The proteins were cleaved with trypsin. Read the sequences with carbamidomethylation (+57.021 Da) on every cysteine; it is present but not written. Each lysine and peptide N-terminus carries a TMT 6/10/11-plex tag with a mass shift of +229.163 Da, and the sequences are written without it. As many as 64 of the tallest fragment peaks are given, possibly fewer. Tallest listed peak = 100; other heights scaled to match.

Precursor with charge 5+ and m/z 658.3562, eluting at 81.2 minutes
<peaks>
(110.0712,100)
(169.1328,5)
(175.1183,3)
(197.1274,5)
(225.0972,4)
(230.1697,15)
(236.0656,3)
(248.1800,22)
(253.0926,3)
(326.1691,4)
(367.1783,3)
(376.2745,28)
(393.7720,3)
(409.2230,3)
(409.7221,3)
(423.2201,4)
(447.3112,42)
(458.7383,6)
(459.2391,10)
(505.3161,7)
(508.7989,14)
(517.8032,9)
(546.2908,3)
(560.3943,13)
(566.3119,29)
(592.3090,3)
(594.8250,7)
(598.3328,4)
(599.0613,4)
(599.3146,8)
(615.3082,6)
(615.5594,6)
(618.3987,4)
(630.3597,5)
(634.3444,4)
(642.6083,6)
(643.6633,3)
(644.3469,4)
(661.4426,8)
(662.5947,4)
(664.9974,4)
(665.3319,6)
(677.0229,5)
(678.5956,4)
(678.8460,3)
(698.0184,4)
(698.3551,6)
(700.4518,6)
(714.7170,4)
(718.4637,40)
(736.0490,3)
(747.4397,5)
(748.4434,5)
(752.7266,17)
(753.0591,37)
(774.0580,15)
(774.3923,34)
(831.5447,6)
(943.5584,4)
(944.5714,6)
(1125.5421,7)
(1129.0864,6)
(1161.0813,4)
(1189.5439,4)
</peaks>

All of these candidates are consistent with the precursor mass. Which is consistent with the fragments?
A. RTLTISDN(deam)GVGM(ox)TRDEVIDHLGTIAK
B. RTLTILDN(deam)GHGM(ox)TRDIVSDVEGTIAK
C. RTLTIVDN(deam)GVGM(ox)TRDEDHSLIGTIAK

Choice A (RTLTISDN(deam)GVGM(ox)TRDEVIDHLGTIAK). Per candidate, the matched b and y ions number 12 for A, 5 for B and 6 for C.

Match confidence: 98%
What each peak is:
- imm H, 110.07
- int. DH-CO, 225.10
- tag ion, 230.17
- int. DH, 253.09
- y1, 376.27
- y2, 447.31
- b7 2+, 508.80
- y3, 560.39
- b8 2+, 566.31
- b9 2+, 594.83
- y4, 661.44
- b16 3+, 665.00
- b16 3+ iso1, 665.33
- b17 3+, 698.02
- b17 3+ iso1, 698.36
- y5-H2O, 700.45
- y5, 718.46
- b19 3+, 774.06
- b19 3+ iso1, 774.39
- y6, 831.54